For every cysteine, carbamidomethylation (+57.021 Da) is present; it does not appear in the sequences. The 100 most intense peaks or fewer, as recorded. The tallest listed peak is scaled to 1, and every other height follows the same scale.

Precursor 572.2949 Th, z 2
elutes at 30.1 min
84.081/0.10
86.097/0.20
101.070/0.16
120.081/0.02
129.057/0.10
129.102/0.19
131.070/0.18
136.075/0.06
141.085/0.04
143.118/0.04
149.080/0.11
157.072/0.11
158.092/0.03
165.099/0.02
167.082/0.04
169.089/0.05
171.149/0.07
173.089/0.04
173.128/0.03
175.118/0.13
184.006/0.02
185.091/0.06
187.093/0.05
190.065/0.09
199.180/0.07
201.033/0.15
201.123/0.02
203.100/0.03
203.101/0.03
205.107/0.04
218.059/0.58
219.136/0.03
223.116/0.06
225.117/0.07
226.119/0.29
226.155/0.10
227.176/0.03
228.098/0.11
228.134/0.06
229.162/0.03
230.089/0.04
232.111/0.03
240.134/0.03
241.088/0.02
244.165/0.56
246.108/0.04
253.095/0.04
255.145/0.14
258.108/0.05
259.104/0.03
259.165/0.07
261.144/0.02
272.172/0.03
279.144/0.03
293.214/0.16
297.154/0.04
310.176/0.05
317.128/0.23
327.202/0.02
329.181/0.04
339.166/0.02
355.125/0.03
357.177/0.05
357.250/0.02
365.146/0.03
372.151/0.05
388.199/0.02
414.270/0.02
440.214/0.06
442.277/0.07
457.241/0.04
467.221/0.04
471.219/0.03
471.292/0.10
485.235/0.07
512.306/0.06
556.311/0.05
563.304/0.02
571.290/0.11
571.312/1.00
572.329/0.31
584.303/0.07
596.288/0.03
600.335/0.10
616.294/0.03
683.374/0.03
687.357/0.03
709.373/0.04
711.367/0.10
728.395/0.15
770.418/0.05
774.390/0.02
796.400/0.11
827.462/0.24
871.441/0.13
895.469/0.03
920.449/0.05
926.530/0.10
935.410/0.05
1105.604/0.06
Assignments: 244.17 -> y2; 357.25 -> y3; 414.27 -> y4; 471.29 -> y5; 600.34 -> y6; 728.40 -> y7; 827.46 -> y8; 926.53 -> y9; 218.06 -> b2; 317.13 -> b3; 129.10 -> y1-H2O; 226.16 -> y2-H2O; 711.37 -> y7-NH3; 190.07 -> a2; 228.13 -> internal GGI; 327.20 -> internal VVQ; 339.17 -> internal VQE-H2O; 357.18 -> internal VQE; 372.15 -> internal QEGG; 84.08 -> imm(K-NH3); 86.10 -> imm(L/I); 101.07 -> imm(Q)
Proposed peptide: GCVVQEGGIPK (near certain)
Modified residues: only the fixed ones | Monoisotopic mass: 1142.5754 Da | Backbone bonds with an ion: 8 of 10 | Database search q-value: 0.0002 | Neutral mass: 1142.575 Da

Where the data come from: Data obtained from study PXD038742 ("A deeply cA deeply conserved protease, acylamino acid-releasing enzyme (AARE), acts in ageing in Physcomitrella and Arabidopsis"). Recorded for this sample: organism: Physcomitrella patens. Digestion enzyme: trypsin. The mass spectrometer used for acquisition was Q Exactive.